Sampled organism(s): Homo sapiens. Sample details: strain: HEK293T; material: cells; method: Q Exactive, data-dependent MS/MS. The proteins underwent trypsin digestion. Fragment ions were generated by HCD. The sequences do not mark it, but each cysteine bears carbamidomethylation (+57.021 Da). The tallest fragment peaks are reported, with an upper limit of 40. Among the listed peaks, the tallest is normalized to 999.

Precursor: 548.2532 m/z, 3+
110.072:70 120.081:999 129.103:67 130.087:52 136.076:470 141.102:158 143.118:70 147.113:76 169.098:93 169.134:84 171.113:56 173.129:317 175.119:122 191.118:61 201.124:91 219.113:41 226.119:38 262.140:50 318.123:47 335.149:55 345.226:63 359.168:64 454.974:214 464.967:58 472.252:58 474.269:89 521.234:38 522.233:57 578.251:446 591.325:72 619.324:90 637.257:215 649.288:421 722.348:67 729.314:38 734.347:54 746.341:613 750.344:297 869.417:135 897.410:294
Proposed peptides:
  YDSRDIFPAGWCR (prob. 99%)
Elemental formula: C73H103N21O21S
Theoretical neutral mass: 1641.7358 Da
Precursor mass error: +1.2 ppm
Protein match: Sex comb on midleg-like protein 2 (SCML2, Q9UQR0)
Protein positions: 219-231
Organism: Homo sapiens
What each peak is:
175.12	y1
335.15	y2
521.23	y3
578.25	y4
649.29	y5
746.34	y6
522.23	b4
637.26	b5
750.34	b6
897.41	b7
318.12	y2-NH3
729.31	y6-NH3
722.35	a6
869.42	a7
141.10	int(PA-CO)
169.10	int(PA)
226.12	int(PAG)
359.17	int(DSR)
472.25	int(SRDI)
120.08	imm F
136.08	imm Y